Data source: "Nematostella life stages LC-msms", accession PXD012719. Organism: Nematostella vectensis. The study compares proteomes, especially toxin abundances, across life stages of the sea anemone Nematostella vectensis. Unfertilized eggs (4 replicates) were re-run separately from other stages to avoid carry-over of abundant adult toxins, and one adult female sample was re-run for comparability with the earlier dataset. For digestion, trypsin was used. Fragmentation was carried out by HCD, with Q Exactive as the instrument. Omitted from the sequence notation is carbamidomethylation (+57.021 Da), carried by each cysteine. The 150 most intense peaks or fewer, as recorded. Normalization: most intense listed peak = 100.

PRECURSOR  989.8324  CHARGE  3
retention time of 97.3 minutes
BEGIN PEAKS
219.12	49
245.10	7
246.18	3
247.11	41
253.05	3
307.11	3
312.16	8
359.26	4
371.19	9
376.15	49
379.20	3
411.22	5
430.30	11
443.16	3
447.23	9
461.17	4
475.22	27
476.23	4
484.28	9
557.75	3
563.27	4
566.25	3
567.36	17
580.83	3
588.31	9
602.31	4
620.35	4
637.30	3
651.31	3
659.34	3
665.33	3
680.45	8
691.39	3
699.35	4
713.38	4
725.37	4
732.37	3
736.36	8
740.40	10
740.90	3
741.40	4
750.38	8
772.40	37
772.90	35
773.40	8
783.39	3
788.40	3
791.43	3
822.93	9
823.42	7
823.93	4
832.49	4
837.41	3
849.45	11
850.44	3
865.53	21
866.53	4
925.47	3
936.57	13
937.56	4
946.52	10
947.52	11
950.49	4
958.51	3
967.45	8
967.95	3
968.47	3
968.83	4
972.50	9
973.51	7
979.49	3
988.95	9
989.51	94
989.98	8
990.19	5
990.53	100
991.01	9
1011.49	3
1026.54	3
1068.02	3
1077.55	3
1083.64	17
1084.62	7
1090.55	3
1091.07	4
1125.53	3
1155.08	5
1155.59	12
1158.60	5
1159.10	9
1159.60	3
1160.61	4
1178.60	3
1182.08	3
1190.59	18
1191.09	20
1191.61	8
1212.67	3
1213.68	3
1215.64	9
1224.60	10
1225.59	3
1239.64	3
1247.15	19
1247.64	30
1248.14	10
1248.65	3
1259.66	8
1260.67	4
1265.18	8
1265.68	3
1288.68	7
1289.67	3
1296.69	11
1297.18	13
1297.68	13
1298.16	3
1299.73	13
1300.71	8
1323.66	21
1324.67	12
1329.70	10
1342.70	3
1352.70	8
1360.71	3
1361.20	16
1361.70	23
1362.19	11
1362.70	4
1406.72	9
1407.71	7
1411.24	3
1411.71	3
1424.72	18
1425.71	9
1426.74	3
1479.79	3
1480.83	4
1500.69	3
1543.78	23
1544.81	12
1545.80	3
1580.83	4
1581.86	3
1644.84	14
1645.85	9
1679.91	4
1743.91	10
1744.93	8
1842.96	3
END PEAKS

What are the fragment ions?
219.12 [a2], 245.10 [internal PM(+15.99)], 246.18 [y2], 247.11 [b2], 312.16 [b3-CH4SO], 359.26 [y3], 376.15 [b3], 411.22 [b4-CH4SO], 430.30 [y4], 447.23 [a4], 461.17 [internal PM(+15.99)SE], 475.22 [b4], 476.23 [b4+i], 563.27 [b10^2], 567.36 [y5], 588.31 [b5], 659.34 [b6], 680.45 [y6], 740.40 [y14-CH4SO^2], 740.90 [y14-CH4SO^2+i], 741.40 [y14-CH4SO^2+2i], 772.40 [y14^2], 772.90 [y14^2+i], 773.40 [y14^2+2i], 788.40 [b7], 822.93 [y15^2], 865.53 [y8], 866.53 [y8+i], 936.57 [y9], 1083.64 [y10], 1090.55 [y20^2], 1125.53 [b10], 1155.08 [y21^2], 1158.60 [y22-CH4SO^2], 1159.10 [y22-CH4SO^2+i], 1159.60 [y22-CH4SO^2+2i], 1182.08 [y22-NH3^2], 1190.59 [y22^2], 1191.09 [y22^2+i], 1191.61 [y22^2+2i], 1212.67 [y11], 1213.68 [y11+i], 1224.60 [b11], 1225.59 [b11+i], 1247.15 [y23^2], 1247.64 [y23^2+i], 1248.14 [y23^2+2i], 1248.65 [y23^2+3i], 1259.66 [b12-CH4SO], 1260.67 [b12-CH4SO+i], 1296.69 [y24^2], 1299.73 [y12], 1323.66 [b12], 1324.67 [b12+i], 1352.70 [y25-NH3^2], 1360.71 [b13-CH4SO], 1361.20 [y25^2], 1361.70 [y25^2+i], 1362.19 [y25^2+2i], 1362.70 [y25^2+3i], 1406.72 [b13-H2O], 1407.71 [b13-H2O+i], 1424.72 [b13], 1543.78 [y14], 1644.84 [y15], 1645.85 [y15+i], 1679.91 [y16-CH4SO], 1743.91 [y16], 1842.96 [y17]

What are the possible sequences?
M(+15.99)VEVLAEEAHVVTPM(+15.99)SEFAGQIHAIVK
P(correct): 99%
Competing matches: none in contention